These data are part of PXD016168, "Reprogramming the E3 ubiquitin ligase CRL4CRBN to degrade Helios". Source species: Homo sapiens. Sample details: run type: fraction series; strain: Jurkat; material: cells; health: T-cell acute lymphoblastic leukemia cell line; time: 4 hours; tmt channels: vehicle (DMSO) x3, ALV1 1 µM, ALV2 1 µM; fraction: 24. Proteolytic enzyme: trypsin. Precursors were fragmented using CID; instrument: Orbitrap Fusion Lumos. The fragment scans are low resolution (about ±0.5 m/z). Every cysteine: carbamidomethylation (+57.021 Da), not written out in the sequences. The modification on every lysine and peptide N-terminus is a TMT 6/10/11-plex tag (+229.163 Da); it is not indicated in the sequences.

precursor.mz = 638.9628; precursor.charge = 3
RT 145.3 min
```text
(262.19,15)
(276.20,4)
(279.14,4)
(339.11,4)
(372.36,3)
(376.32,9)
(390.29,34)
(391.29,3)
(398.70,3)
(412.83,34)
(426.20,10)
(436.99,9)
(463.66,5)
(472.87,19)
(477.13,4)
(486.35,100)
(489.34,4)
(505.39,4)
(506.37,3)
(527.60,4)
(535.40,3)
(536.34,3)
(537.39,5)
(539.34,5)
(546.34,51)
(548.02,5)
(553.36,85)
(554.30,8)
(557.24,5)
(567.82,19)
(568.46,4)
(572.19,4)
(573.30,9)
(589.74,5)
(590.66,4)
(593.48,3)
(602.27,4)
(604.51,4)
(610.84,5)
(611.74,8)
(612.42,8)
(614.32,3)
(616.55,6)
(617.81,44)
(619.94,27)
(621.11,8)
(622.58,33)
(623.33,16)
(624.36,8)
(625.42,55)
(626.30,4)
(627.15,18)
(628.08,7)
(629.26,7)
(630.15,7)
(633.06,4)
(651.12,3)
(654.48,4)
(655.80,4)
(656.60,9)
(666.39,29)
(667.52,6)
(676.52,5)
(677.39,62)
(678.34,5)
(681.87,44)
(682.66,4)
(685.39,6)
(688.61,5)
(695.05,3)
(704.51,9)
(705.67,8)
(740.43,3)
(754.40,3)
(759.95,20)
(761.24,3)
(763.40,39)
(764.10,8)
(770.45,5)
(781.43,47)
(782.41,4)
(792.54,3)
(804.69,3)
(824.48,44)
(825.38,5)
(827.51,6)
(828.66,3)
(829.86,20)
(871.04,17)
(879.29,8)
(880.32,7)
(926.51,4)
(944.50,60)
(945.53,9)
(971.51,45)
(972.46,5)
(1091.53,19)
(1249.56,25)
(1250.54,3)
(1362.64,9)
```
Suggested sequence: MGQMFM(+15.99)YDLYQSR
Reliability: high, 99%
Calculated monoisotopic mass: 1913.8677 Da; Matched intensity: 67%; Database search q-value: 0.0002; Source protein: Cleavage and polyadenylation specificity factor subunit 2 (CPSF2, Q9P2I0); Protein's organism: Homo sapiens; Neutral mass: 1913.867 Da
Peak assignments:
  486.35 b6++
  553.36 y4+
  677.39 b4+
  944.50 y7+
  625.42 b8++
  546.34 b3+ or y8++
  781.43 y6+
  971.51 b6+
  681.87 b9++
  824.48 b5+
  763.40 b10++
  412.83 b5++
  390.29 y3+
  666.39 y5+
  619.94 y9++
  1249.56 b8+
  1091.53 y8+
  567.82 b7++
  472.87 y7++
  871.04 b12++
  262.19 y2+
  945.53 y7+ isotope
  1362.64 b9+
  554.30 y4+ isotope
  827.51 b11++
  667.52 y5+ isotope
  685.39 y10++
  972.46 b6+ isotope
  678.34 b4+ isotope
  825.38 b5+ isotope
  926.51 y7-H2O+
  782.41 y6+ isotope
  536.34 y4-NH3+
  1250.54 b8+ isotope
  535.40 y4-H2O+